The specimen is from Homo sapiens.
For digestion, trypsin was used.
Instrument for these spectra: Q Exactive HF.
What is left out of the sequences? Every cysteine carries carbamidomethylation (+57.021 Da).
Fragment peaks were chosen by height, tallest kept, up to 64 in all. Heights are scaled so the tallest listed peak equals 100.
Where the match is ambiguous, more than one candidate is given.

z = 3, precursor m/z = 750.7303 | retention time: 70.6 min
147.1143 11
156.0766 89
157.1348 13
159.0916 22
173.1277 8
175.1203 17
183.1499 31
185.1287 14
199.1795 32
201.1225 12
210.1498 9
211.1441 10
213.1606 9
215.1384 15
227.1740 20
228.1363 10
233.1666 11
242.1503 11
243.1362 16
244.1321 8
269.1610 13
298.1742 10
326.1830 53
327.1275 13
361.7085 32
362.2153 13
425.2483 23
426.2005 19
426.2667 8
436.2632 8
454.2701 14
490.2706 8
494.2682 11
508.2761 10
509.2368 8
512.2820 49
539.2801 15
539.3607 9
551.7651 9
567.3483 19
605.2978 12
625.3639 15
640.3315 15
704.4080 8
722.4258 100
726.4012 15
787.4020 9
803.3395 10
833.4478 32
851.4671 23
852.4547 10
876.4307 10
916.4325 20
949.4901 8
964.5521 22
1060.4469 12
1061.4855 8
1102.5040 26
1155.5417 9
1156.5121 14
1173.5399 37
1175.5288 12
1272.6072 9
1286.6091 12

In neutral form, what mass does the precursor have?
2249.169 Da = 3 × (m/z − 1.00728).

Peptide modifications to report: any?
No, nothing to report.

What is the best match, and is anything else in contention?
LPDNVTFEEGALIEPLSVGIH (firm)

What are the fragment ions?
- y1 +H, 156.0766
- y2 +I, 269.1610
- y3 +G, 326.1830
- y4 +V, 425.2483
- y5 +S, 512.2820
- y6 +L, 625.3639
- y7 +P, 722.4258
- y7(2+), 361.7085
- y8 +E, 851.4671
- y9 +I, 964.5521
- b2 +LP, 211.1441
- b5 +DNV, 539.2801
- b6 +T, 640.3315
- b7 +F, 787.4020
- b8 +E, 916.4325
- b10 +EG, 1102.5040
- b11 +A, 1173.5399
- b12 +L, 1286.6091
- y5-18, 494.2682
- y7-18, 704.4080
- y8-18, 833.4478
- b11-18, 1155.5417
- b11-17, 1156.5121
- a2, 183.1499
- a3, 298.1742
- internal AL-28, 157.1348
- internal VT-28, 173.1277
- internal AL, 185.1287
- internal LI-28, 199.1795
- internal VT, 201.1225
- internal IE-28, 215.1384
- internal LI, 227.1740
- internal GAL, 242.1503
- internal IE, 243.1362
- internal PDN, 327.1275
- internal PDNV, 426.2005
- internal PLSVGI, 567.3483

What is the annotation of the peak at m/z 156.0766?
Ion: y1. m/z: 156.0766. Corresponds to the last residue (H), charge 1+.

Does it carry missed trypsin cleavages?
No missed sites.

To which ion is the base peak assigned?
The peak at m/z 722.4258 is assigned to y7, which represents the last 7 residues (PLSVGIH), charge 1+.